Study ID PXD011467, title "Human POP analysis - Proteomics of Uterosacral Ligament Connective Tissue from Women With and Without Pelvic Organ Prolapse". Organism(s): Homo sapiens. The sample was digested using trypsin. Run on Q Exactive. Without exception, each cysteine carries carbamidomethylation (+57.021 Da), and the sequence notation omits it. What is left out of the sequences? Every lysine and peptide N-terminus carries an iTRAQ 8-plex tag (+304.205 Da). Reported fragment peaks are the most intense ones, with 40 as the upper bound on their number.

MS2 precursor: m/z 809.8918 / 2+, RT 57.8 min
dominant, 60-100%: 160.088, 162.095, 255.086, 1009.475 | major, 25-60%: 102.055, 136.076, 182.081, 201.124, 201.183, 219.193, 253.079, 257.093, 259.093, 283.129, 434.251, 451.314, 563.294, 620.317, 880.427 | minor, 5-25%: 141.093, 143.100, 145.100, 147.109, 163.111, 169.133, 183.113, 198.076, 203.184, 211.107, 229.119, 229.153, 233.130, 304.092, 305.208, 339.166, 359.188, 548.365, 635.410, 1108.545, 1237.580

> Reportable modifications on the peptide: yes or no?
No reportable modification.

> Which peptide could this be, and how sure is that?
  EEGPYEVEVTY | near certain

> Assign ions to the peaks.
y1 182.081; y2 283.129; b1 434.251; b2 563.294; b3 620.317; b5 880.427; b6 1009.475; b7 1108.545; b8 1237.580; Imm-E 102.055; Imm-Y 136.076

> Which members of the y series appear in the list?
y1 and y2.

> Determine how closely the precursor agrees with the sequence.
Computed m/z 809.8931, giving -1.6 ppm error.

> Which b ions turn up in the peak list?
b1, b2, b3, b5, b6, b7 and b8.